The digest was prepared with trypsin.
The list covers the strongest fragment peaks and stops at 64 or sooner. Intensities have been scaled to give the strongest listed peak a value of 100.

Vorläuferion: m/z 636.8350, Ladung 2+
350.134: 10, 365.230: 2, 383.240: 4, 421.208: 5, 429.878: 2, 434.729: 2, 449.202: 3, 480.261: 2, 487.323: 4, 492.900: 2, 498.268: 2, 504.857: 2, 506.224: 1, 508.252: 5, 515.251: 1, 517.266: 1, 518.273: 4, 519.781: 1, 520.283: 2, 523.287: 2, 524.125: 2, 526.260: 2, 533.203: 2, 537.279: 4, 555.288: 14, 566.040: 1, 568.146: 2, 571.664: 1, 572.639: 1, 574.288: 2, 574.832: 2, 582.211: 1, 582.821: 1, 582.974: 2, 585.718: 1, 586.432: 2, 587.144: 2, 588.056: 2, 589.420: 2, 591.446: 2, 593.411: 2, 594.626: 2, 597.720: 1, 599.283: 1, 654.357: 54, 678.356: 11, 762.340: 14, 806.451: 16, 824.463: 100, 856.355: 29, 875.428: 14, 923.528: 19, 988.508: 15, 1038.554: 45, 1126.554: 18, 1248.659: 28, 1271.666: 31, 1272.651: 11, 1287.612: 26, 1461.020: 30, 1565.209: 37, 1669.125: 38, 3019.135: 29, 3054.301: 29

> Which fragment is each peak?
y3 +VHK 383.240 | y4 +D 498.268 | y5 +G 555.288 | y6 +V 654.357 | y8 +GI 824.463 | y9 +V 923.528 | y10 +D 1038.554 | y10++ 519.781 | b3 +YAD 350.134 | b4 +V 449.202 | b5 +G 506.224 | b11 1126.554 | y3-H2O 365.230 | y4-H2O 480.261 | y5-H2O 537.279 | y8-H2O 806.451 | a4 421.208 | precursor 1272.651 | y10++ 13C 520.283

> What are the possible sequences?
YADVGIVGDVHK
Estimated confidence: high